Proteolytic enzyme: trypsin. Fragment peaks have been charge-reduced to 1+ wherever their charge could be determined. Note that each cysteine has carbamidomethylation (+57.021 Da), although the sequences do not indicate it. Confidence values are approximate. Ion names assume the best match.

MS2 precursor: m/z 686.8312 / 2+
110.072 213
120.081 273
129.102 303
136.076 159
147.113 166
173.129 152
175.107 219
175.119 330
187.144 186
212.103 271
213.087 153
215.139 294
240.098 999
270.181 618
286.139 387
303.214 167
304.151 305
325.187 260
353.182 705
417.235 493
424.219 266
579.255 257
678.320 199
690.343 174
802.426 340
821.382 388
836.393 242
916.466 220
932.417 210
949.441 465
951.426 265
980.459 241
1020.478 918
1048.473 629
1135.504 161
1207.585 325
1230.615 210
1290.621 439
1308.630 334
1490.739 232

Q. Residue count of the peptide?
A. 11 amino acid residues.

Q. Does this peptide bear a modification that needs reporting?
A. Yes, it has formylation on the N-terminus.

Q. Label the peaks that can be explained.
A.
ion	m/z
y1	175.119
y2	303.214
y5	690.343
y6	821.382
y7	949.441
y8	1020.478
y10	1230.615
b2	240.098
b3	353.182
b4	424.219
y7-NH3	932.417
a2	212.103
a3	325.187
p-NH3 2+	678.320

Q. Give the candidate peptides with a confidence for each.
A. [+27.9949]-NPLAQMEEEKR [0.90]

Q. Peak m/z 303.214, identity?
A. The signal at m/z 303.214 is annotated y2: the last 2 residues (KR), charge 1+.

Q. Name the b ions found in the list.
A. b2, b3 and b4.